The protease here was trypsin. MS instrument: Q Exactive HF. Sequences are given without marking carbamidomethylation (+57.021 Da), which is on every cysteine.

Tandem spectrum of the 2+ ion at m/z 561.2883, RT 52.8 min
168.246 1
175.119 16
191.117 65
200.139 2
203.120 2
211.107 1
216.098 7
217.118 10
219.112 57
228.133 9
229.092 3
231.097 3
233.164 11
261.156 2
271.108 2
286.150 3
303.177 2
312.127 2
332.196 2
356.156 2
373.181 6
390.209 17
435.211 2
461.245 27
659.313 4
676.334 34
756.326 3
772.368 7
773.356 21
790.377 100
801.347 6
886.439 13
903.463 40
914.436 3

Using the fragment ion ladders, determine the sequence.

The precursor appears at m/z 561.2883 with charge 2+; its neutral mass is 1120.562 Da.

y ions, from the C-terminus, starting at water plus a proton (19.018):
y1 175.119: +156.101 = R
y2 303.177: +128.058 = Q
y3 390.209: +87.032 = S
y4 461.245: +71.036 = A
y6 676.334: +215.089 = possibly N + T, or Q + S
y7 790.377: +114.043 = N
y8 903.463: +113.086 = L/I
End of the y ladder to MH+: 218.11 = possibly A + F

Series: b; read from: N-terminus; start: a proton (1.007):
b2 219.112: +218.105 = possibly A + F
b3 332.196: +113.084 = L/I

Together the steps give [gap 218.105]LN[gap 215.089]ASQR, with each open stretch written as its mass. Read L as L or I.

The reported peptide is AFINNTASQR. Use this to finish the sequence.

218.105 = AF (calculated 218.106)
215.089 = NT (calculated 215.091)
Peptide mass: 1120.563 Da (calculated).

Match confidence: near certain, 99%
What each peak is: 175.119 = y1 | 191.117 = a2 | 200.139 = IN-28 internal | 216.098 = NT internal | 219.112 = b2 | 228.133 = IN internal | 229.092 = NN internal | 286.150 = y2-17 | 303.177 = y2 | 332.196 = b3 | 373.181 = y3-17 | 390.209 = y3 | 461.245 = y4 | 659.313 = y6-17 | 676.334 = y6 | 772.368 = y7-18 | 773.356 = y7-17 | 790.377 = y7 | 886.439 = y8-17 | 903.463 = y8